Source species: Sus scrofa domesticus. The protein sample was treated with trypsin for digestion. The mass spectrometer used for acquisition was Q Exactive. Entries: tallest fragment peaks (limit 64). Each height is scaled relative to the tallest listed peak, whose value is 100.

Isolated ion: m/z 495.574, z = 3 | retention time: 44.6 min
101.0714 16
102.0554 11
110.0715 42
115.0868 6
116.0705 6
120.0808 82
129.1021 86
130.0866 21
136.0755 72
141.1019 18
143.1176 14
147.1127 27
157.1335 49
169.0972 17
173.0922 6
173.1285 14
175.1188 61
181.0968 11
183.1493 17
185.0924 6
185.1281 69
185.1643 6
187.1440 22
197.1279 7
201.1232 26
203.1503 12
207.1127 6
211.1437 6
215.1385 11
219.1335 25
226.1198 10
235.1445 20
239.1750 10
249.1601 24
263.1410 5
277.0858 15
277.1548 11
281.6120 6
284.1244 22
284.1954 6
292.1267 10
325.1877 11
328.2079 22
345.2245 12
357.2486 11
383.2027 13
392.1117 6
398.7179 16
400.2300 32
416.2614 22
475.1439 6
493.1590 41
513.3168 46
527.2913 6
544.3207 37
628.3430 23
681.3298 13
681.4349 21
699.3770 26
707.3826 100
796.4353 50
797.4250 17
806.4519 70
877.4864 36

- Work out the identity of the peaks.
  175.1188 y1 +R
400.2300 y3 +PQ
513.3168 y4 +L
628.3430 y5 +D
699.3770 y6 +A
796.4353 y7 +P
398.7179 y7++
277.0858 b2 +M(+15.99)E
392.1117 b3 +D
493.1590 b4 +T
383.2027 y3-NH3
877.4864 y8-H2O
475.1439 b4-H2O
284.1244 int PAD
101.0714 Imm-Q
102.0554 Imm-E

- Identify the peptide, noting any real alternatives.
  M(+15.99)EDTPVPADLPQR
Estimated confidence: secure, 99%
Probably mixed in: LAVYQAGLR [z=2] - b2 185.1281, b3 284.1954, y3 345.2245, y4 416.2614, y5 544.3207, y6 707.3826, y7 806.4519